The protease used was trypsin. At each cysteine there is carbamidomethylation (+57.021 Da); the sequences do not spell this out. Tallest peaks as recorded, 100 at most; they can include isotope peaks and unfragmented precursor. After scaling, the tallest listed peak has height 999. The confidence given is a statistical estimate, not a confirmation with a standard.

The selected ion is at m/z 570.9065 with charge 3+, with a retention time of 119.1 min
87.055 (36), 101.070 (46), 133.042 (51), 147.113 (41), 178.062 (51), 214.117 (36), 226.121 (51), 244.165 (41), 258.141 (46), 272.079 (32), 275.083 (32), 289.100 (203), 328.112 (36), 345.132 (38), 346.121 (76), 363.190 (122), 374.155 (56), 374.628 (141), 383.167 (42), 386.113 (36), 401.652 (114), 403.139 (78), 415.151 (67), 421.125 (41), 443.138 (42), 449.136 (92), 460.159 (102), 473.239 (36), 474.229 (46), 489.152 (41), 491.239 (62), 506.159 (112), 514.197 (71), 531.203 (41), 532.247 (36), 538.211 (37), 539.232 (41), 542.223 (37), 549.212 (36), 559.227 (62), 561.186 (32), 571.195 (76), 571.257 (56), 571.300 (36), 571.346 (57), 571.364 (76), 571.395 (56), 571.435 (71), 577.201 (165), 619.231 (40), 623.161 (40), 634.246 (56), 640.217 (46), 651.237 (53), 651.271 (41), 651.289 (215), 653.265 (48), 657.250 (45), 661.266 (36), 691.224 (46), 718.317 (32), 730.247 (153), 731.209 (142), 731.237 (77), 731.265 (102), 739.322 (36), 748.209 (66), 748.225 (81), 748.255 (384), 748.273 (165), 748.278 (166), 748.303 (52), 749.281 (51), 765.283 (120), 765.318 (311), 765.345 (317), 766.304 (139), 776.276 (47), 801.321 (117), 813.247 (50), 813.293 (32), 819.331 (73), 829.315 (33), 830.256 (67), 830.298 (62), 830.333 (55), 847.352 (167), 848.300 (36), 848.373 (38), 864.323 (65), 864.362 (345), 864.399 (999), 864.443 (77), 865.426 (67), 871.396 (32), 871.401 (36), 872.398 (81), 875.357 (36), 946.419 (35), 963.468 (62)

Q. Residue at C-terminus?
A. K = lysine.

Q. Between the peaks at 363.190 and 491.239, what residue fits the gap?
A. The separation is 128.049, consistent with glutamine (Q) at residue mass 128.059.

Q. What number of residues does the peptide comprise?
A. Length: 15 residues.

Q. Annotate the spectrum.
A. 87.06 -> immonium N | 101.07 -> immonium Q | 133.04 -> a1+ | 147.11 -> y1+ | 214.12 -> internal VN | 258.14 -> y2-H2O+ | 272.08 -> b2-NH3+ | 275.08 -> internal NC | 289.10 -> b2+ | 346.12 -> internal QCG | 363.19 -> y3+ | 374.16 -> y6-H2O++ | 383.17 -> y6++ | 403.14 -> internal NCQ | 421.13 -> a3+ | 449.14 -> b3+ | 473.24 -> y4-H2O+ | 474.23 -> y4-NH3+ | 491.24 -> y4+ | 506.16 -> b4+ | 577.20 -> b5+ | 634.25 -> y5-NH3+ | 651.27 -> y5+ | 691.22 -> b6+ | 730.25 -> b7-H2O+ | 731.24 -> b7-NH3+ | 748.26 -> b7+ | 748.30 -> y6-NH3+ | 765.32 -> y6+ | 819.33 -> a8+ | 829.32 -> b8-H2O+ | 830.30 -> b8-NH3+ | 847.35 -> b8+ | 864.40 -> y7+ | 946.42 -> b9+ | 963.47 -> y8+

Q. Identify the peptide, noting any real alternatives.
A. CQCGANGVVNCQSEK, probability 99%

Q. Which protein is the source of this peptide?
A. IgGFc-binding protein (fcgbp.S, A0A8J0TH49), residues 2398 to 2412 (not unique: other genes encoding it, 1).

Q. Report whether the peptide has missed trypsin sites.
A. Zero missed sites.

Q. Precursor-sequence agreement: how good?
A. Theoretical m/z 570.9046; mass error +3.3 ppm.

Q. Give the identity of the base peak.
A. m/z 864.399 = y7+; the last 7 residues (VNCQSEK), charge 1+.